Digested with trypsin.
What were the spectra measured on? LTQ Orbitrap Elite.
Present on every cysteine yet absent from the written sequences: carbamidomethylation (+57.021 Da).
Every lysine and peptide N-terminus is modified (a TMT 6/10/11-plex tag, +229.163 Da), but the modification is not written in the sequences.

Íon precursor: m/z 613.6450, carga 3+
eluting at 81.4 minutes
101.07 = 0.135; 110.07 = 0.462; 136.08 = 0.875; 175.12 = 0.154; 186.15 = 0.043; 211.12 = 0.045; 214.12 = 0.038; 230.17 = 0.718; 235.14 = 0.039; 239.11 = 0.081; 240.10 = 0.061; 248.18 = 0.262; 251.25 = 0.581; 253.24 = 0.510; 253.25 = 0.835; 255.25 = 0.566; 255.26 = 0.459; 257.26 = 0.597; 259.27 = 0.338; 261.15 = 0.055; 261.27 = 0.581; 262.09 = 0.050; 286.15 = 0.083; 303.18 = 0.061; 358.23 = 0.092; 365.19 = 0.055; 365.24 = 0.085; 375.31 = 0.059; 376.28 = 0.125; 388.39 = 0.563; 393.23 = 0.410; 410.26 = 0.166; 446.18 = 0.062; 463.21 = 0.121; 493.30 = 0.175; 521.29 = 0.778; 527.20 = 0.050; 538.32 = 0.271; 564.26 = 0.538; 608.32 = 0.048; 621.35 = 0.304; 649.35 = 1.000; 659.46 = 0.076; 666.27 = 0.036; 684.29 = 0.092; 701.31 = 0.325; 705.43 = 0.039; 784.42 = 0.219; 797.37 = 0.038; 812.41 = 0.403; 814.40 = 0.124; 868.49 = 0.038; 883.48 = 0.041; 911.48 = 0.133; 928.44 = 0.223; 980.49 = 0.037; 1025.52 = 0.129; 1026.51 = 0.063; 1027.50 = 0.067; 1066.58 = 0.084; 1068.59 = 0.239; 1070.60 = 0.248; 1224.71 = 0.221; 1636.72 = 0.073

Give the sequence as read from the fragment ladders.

Precursor record: m/z 613.6450 | charge 3+ | neutral mass 1837.913 Da.

y series | from C-terminus | start H2O + H+ (19.018):
y1 175.12: +156.10 = R
y2 303.18: +128.06 = Q
y3 463.21: +160.03 = C(+57.02)
y4 564.26: +101.05 = T
y5 701.31: +137.05 = H
y6 814.40: +113.09 = L/I
y7 928.44: +114.04 = N
y8 1027.50: +99.06 = V
MH+ exceeds the last y ion by 811.42, corresponding to an unread stretch

b ions, from the N-terminus, starting at a proton (1.007):
b1 393.23: +392.22 = Y with the terminal +229.16
b2 521.29: +128.06 = Q
b3 649.35: +128.06 = Q
b4 812.41: +163.06 = Y
b5 911.48: +99.07 = V
b6 1025.52: +114.04 = N

Record: peptide YQQYVNLHTCQR, matched; mass 1837.910 Da, calculated. The mass differences alone cannot distinguish L from I.

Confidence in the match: firm, 99%
What each peak is: y1 175.12, y2 303.18, y3 463.21, y4 564.26, y5 701.31, y6 814.40, y7 928.44, y8 1027.50, b1 393.23, b2 521.29, b3 649.35, b4 812.41, b5 911.48, b6 1025.52, y2-NH3 286.15, y3-NH3 446.18, y5-NH3 684.29, y6-NH3 797.37, a1 365.24, a2 493.30, a3 621.35, a4 784.42, internal HT-CO 211.12, internal VN 214.12, internal HT 239.11, internal TC 262.09, internal NLH 365.19, internal HTCQ 527.20, immonium Q 101.07, immonium H 110.07, immonium Y 136.08, whole tag 230.17